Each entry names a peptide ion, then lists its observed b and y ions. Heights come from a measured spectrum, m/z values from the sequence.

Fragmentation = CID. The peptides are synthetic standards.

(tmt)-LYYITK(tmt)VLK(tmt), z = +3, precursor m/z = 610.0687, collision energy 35
    343.254/228 <b1>
    376.276/240 <y1>
    473.347/139 <y4²⁺>
    489.360/291 <y2>
    506.318/190 <b2>
    523.871/291 <y5²⁺>
    580.413/240 <y6²⁺>
    588.428/228 <y3>
    620.889/240 <b6²⁺>
    661.944/417 <y7²⁺>
    669.381/177 <b3>
    670.423/430 <b7²⁺>
    726.965/266 <b8²⁺>
    743.476/999 <y8²⁺>
    782.465/126 <b4>
    883.513/63 <b5>
    945.686/25 <y4>
    1046.734/38 <y5>
    1159.818/13 <y6>

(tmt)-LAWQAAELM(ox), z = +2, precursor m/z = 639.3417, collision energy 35
    279.137/420 <y2>
    343.254/40 <b1>
    408.180/120 <y3>
    414.291/70 <b2>
    479.217/150 <y4>
    550.254/170 <y5>
    600.371/180 <b3>
    678.313/110 <y6>
    728.429/240 <b4>
    799.466/300 <b5>
    864.392/50 <y7>
    870.503/539 <b6>
    935.429/20 <y8>
    999.546/999 <b7>
    1112.630/729 <b8>

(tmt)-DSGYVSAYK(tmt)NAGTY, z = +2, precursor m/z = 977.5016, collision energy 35
    345.197/170 <b1>
    432.229/70 <b2>
    489.251/130 <b3>
    558.798/10 <y8²⁺>
    602.314/30 <y9²⁺>
    651.848/30 <y10²⁺>
    652.314/450 <b4>
    715.390/529 <b9²⁺>
    733.380/30 <y11²⁺>
    751.382/360 <b5>
    761.891/10 <y12²⁺>
    772.411/999 <b10²⁺>
    805.407/20 <y13²⁺>
    807.930/779 <b11²⁺>
    836.441/629 <b12²⁺>
    838.414/240 <b6>
    882.488/340 <y6>
    886.965/739 <b13²⁺>
    909.452/200 <b7>
    1045.552/250 <y7>
    1072.515/160 <b8>
    1116.589/160 <y8>
    1203.621/490 <y9>
    1302.689/170 <y10>
    1429.773/50 <b9>
    1465.752/30 <y11>
    1522.774/70 <y12>
    1543.816/10 <b10>
    1609.806/120 <y13>

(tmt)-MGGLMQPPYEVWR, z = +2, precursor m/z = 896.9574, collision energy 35
    361.211/80 <b1>
    418.232/40 <b2>
    460.267/80 <y3>
    473.743/50 <y7²⁺>
    475.254/100 <b3>
    588.338/170 <b4>
    589.309/80 <y4>
    603.292/20 <y9²⁺>
    688.345/20 <y11²⁺>
    716.856/20 <y12²⁺>
    719.378/270 <b5>
    752.373/20 <y5>
    847.437/999 <b6>
    849.425/110 <y6>
    944.490/50 <b7>
    946.478/789 <y7>
    1074.537/100 <y8>
    1204.606/40 <b9>
    1205.577/230 <y9>
    1318.661/20 <y10>
    1333.648/60 <b10>
    1375.683/70 <y11>
    1432.717/270 <b11>
    1618.796/70 <b12>

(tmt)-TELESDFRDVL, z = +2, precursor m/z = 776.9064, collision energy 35
    331.218/20 <b1>
    460.260/80 <b2>
    490.738/10 <y8²⁺>
    502.298/20 <y4>
    547.280/20 <y9²⁺>
    573.345/60 <b3>
    604.311/90 <b8²⁺>
    649.367/979 <y5>
    661.825/400 <b9²⁺>
    702.387/190 <b4>
    711.359/250 <b10²⁺>
    764.394/10 <y6>
    789.419/30 <b5>
    851.426/70 <y7>
    904.446/999 <b6>
    980.468/30 <y8>
    1051.515/30 <b7>
    1093.552/60 <y9>
    1222.595/30 <y10>

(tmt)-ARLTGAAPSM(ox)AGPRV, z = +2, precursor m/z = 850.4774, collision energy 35
    415.713/200 <y8²⁺>
    428.262/100 <y4>
    457.308/250 <b2>
    499.299/150 <y5>
    527.814/50 <b9²⁺>
    565.785/50 <y12²⁺>
    570.393/100 <b3>
    665.361/50 <b12²⁺>
    700.377/50 <y14²⁺>
    728.462/50 <b5>
    733.366/50 <y7>
    791.938/999 <b14²⁺>
    799.499/150 <b6>
    830.419/300 <y8>
    870.536/250 <b7>
    901.456/100 <y9>
    967.589/50 <b8>
    1029.515/100 <y11>
    1054.621/100 <b9>
    1130.562/100 <y12>
    1201.656/100 <b10>
    1243.646/150 <y13>
    1272.693/50 <b11>

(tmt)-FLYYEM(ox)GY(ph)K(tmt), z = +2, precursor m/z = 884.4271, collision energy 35
    376.276/210 <y1>
    377.239/649 <b1>
    490.323/849 <b2>
    558.238/40 <y6²⁺>
    619.305/110 <y2>
    653.386/999 <b3>
    676.327/549 <y3>
    696.311/50 <y8²⁺>
    816.449/609 <b4>
    823.362/430 <y4>
    945.492/949 <b5>
    952.405/110 <y5>
    1092.527/240 <b6>
    1115.468/739 <y6>
    1149.549/60 <b7>
    1278.531/579 <y7>
    1391.616/320 <y8>
    1392.578/290 <b8>

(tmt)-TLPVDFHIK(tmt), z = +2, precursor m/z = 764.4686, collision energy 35
    331.218/145 <b1>
    376.276/322 <y1>
    444.302/341 <b2>
    489.360/272 <y2>
    520.292/13 <b7²⁺>
    541.355/13 <b3>
    542.821/57 <y7²⁺>
    576.834/19 <b8²⁺>
    599.363/76 <y8²⁺>
    626.419/114 <y3>
    640.423/63 <b4>
    755.450/999 <b5>
    773.487/531 <y4>
    888.514/89 <y5>
    902.518/89 <b6>
    987.582/13 <y6>
    1039.577/152 <b7>
    1084.635/632 <y7>
    1152.661/209 <b8>
    1197.719/95 <y8>

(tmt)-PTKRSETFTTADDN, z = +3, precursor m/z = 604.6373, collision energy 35
    248.088/60 <y2>
    327.223/20 <b1>
    363.115/50 <y3>
    434.152/50 <y4>
    464.774/30 <b6²⁺>
    515.298/60 <b7²⁺>
    535.199/70 <y5>
    556.366/110 <b3>
    588.832/290 <b8²⁺>
    636.247/30 <y6>
    639.356/340 <b9²⁺>
    689.880/410 <b10²⁺>
    712.467/20 <b4>
    725.399/669 <b11²⁺>
    783.316/529 <y7>
    840.426/999 <b13²⁺>

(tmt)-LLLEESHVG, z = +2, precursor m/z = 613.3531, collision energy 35
    312.167/20 <y3>
    343.254/10 <b1>
    399.199/40 <y4>
    456.338/20 <b2>
    526.303/999 <b7²⁺>
    528.241/20 <y5>
    569.422/40 <b3>
    575.837/559 <b8²⁺>
    698.465/90 <b4>
    827.508/250 <b5>
    883.452/10 <y8>
    914.540/440 <b6>
    1051.599/40 <b7>

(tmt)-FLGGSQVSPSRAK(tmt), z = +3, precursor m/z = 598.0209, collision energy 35
    188.642/10 <y1²⁺>
    345.727/50 <y4²⁺>
    376.276/110 <y1>
    377.239/180 <b1>
    394.253/60 <y5²⁺>
    437.769/60 <y6²⁺>
    447.313/130 <y2>
    487.303/40 <y7²⁺>
    490.323/130 <b2>
    547.344/60 <b3>
    604.366/60 <b4>
    623.359/70 <y10²⁺>
    651.870/260 <y11²⁺>
    673.375/210 <b11²⁺>
    690.446/20 <y4>
    691.398/60 <b5>
    708.893/380 <b12²⁺>
    787.499/70 <y5>
    819.456/999 <b6>
    874.531/70 <y6>
    918.525/70 <b7>
    973.599/20 <y7>
    1005.557/80 <b8>
    1302.733/10 <y11>

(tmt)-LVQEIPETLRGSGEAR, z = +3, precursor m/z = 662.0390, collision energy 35
    246.156/200 <y2>
    343.254/70 <b1>
    432.220/20 <y4>
    442.323/50 <b2>
    473.757/110 <y9²⁺>
    570.381/50 <b3>
    576.274/60 <y6>
    586.805/20 <y11²⁺>
    643.347/270 <y12²⁺>
    699.424/210 <b4>
    704.922/50 <b10²⁺>
    707.868/20 <y13²⁺>
    771.897/70 <y14²⁺>
    776.948/10 <b12²⁺>
    805.459/60 <b13²⁺>
    812.508/110 <b5>
    821.431/150 <y15²⁺>
    869.980/999 <b14²⁺>
    905.499/80 <b15²⁺>
    1038.603/40 <b7>

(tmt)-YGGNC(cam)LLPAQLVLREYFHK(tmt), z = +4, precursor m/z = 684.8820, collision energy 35
    257.171/33 <y2²⁺>
    376.276/83 <y1>
    393.234/33 <b1>
    412.237/33 <y4²⁺>
    450.255/17 <b2>
    507.276/50 <b3>
    513.335/67 <y2>
    521.307/33 <y10³⁺>
    554.809/33 <y6²⁺>
    577.337/949 <y12³⁺>
    611.351/67 <y7²⁺>
    615.031/117 <y13³⁺>
    621.319/67 <b4>
    660.403/133 <y3>
    717.427/100 <y9²⁺>
    781.350/333 <b5>
    782.098/100 <y18³⁺>
    787.751/50 <b18³⁺>
    816.975/50 <y11²⁺>
    865.501/999 <y12²⁺>
    893.006/33 <b14²⁺>
    894.434/250 <b6>
    922.043/200 <y13²⁺>
    957.527/67 <b15²⁺>
    978.585/33 <y14²⁺>
    1007.518/266 <b7>
    1039.059/50 <b16²⁺>
    1112.593/50 <b17²⁺>